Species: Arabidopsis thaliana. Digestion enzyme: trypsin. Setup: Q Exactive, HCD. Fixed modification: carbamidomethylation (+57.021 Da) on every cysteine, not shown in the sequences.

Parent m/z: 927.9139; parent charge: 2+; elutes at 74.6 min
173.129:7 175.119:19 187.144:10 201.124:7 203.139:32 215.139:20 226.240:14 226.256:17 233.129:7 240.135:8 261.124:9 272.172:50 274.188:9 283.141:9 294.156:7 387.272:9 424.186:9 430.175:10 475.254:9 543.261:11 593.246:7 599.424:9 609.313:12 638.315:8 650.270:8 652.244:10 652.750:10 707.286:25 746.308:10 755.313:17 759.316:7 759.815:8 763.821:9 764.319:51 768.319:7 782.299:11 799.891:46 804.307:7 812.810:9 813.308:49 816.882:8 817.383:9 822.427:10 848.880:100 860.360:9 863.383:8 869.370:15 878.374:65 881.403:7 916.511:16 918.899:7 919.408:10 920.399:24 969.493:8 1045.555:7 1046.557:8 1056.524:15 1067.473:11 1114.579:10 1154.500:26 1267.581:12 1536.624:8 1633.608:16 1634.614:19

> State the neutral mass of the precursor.
Using (m/z − 1.00728) × 2, the mass is 1853.813 Da.

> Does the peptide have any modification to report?
Yes, modified as follows: oxidation on M6 and phosphorylation on S17.

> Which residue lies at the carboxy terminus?
Arginine [R].

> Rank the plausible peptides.
SAPANM[Oxidation]LSFGGVGGPGS[Phospho]PR, probability 0.99

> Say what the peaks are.
175.119  y1
240.135  int APA
272.172  y2
283.141  int PAN
424.186  b5-NH3
430.175  int PANM[Oxidation]
543.261  int PANM[Oxidation]L
593.246  y5
609.313  y7-H3PO4
650.270  y6
707.286  y7
799.891  y17-H3PO4²⁺
816.882  y17-CH4SO²⁺
817.383  y17-CH4SO²⁺ 13C
822.427  y10-H3PO4
848.880  y17²⁺
863.383  y9
918.899  p-H2O²⁺
919.408  p-NH3²⁺
920.399  y10
969.493  y11-H3PO4
1056.524  y12-H3PO4
1067.473  y11
1154.500  y12
1267.581  y13